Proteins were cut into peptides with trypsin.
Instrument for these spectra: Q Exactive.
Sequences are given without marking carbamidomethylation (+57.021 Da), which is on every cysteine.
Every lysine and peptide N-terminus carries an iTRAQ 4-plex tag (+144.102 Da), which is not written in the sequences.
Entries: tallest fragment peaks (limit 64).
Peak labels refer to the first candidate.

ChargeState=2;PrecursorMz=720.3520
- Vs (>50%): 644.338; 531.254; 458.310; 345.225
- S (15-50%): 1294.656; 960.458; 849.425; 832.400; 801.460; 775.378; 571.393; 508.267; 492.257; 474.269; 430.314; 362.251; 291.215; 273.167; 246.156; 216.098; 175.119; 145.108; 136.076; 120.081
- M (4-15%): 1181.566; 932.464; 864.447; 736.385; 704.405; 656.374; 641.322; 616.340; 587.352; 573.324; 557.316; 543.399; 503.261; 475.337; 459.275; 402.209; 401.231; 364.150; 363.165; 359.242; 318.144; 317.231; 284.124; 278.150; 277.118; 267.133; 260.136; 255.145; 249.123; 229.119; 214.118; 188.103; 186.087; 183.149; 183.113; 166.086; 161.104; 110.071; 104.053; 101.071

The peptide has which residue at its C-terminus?
Phenylalanine, written F.

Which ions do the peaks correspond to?
y1 (166.086); y2 (267.133); b1 (273.167); b2 (402.209); b3 (531.254); b4 (644.338); b5 (775.378); b6 (832.400); b7 (960.458); y2-H2O (249.123); y3-H2O (363.165); y3-NH3 (364.150); a3 (503.261); a4 (616.340); a7 (932.464); Imm-Q (101.071); Imm-M (104.053); Imm-F (120.081); tag ion (145.108)

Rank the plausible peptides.
QEELMGQVNTF
Assignment confidence: confident, 99%

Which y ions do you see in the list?
y1 and y2.